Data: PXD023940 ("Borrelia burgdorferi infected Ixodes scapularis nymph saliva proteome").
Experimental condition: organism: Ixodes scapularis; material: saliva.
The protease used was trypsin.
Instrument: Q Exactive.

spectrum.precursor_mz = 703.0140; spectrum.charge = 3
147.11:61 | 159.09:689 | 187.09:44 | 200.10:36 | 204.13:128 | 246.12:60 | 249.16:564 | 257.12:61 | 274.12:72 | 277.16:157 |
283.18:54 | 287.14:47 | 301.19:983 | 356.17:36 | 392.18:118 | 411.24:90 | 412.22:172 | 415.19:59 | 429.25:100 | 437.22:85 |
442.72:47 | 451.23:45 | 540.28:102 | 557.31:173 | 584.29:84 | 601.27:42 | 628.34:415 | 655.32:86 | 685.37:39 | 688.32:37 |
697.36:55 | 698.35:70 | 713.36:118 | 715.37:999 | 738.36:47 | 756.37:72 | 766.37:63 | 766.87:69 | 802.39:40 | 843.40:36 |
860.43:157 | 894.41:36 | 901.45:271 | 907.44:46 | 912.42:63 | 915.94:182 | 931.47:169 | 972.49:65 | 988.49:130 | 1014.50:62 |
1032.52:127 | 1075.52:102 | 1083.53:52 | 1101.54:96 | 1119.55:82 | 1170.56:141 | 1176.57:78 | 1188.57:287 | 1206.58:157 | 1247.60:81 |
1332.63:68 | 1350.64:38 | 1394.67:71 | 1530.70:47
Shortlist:
#1 YLDLAHFATSSWSAQQPGK	secure, 99%
Modified residues: none; Elemental formula: C96H139N25O29; Explained intensity: 89%; Bonds covered: 17 of 18; Protein match: Secreted cystatin, putative (8053082, B7PKZ0); Residues: 38-56; Neutral mass: 2106.020 Da; Residues the ladder does not order: L4-A5
Explained peaks:
147.11: y1
159.09: imm. W
200.10: AQ internal
204.13: y2
246.12: SW-CO internal
249.16: a2
257.12: QQ internal
274.12: SW internal
277.16: b2
283.18: y3-H2O
287.14: SAQ internal
301.19: y3
356.17: AHF internal
392.18: b3
411.24: y4-H2O
412.22: y4-NH3
415.19: SAQQ internal
429.25: y4
437.22: DLAH internal
442.72: y8-NH3++
451.23: y8++
540.28: y5-NH3
557.31: y5
628.34: y6
685.37: a6
697.36: y7-H2O
698.35: y7-NH3
713.36: b6
715.37: y7
766.37: y14++
766.87: b14-H2O++
860.43: b7
901.45: y8
907.44: y17-NH3++
915.94: y17++
931.47: b8
972.49: y18++
988.49: y9
1014.50: b9-H2O
1032.52: b9
1075.52: y10
1101.54: b10-H2O
1119.55: b10
1176.57: y11
1188.57: b11-H2O
1206.58: b11
1247.60: y12
1394.67: y13